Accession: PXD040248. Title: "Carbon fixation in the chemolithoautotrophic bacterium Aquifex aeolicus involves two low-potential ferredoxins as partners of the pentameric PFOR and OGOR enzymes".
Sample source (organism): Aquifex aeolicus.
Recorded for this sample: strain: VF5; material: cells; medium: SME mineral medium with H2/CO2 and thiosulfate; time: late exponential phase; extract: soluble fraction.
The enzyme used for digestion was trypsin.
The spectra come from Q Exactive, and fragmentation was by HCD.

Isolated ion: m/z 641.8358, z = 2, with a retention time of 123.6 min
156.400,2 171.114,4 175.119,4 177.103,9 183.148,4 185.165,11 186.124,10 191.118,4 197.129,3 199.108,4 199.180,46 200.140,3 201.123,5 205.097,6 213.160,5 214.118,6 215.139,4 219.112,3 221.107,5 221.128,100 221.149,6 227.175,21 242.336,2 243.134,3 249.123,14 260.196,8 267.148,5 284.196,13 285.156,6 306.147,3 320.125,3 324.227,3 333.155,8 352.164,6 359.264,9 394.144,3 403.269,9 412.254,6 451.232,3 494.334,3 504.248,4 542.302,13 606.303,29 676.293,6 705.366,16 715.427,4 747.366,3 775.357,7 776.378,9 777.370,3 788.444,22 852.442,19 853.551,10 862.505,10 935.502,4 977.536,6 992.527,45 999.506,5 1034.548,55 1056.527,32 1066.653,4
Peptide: TFGDFNEIVIK
Confidence: firm
Molecular formula: C60H91N13O18; Theoretical neutral mass: 1281.6605 Da; Explained intensity: 32%; Bond coverage: 6 of 10; Protein's organism: Aquifex aeolicus; Order not shown by the fragments: T1-F2, N6-I8, I10-K11
Peak identities: y2 260.196, y3 359.264, y6 715.427, y7 862.505, y8 977.536, y9 1034.548, b2 249.123, b3 306.147, a2 221.128, int FGD 320.125, int FNEI 504.248